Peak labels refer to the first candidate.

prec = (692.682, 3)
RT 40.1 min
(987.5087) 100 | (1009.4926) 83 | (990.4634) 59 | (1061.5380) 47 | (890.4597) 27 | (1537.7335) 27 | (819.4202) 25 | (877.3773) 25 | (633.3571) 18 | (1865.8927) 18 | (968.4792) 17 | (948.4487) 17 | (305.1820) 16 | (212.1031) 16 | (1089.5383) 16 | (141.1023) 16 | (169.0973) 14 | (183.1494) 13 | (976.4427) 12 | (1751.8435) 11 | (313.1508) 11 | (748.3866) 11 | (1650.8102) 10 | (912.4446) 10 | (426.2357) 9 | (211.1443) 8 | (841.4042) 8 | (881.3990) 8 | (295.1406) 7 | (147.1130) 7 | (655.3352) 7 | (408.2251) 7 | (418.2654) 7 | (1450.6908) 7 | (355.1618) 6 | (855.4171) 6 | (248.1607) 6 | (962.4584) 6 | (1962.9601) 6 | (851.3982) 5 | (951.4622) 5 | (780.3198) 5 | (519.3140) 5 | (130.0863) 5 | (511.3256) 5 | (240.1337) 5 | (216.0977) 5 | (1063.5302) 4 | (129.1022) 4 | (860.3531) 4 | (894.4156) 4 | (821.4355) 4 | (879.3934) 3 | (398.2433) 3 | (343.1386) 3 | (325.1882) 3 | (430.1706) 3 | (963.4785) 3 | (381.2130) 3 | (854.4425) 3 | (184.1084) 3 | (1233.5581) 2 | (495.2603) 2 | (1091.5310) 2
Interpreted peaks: no assignments
Candidate: unassigned
Observed mass: 2075.024 Da

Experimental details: The sample is from Candidatus Methylomirabilis lanthanidiphila. Recorded for this sample: material: enriched S-layer patches from bioreactor enrichment culture; medium: nitrite mineral medium with methane; extract: S-layer enrichment (SDS boiling, ultracentrifugation). enzyme=trypsin. The instrument was Q Exactive.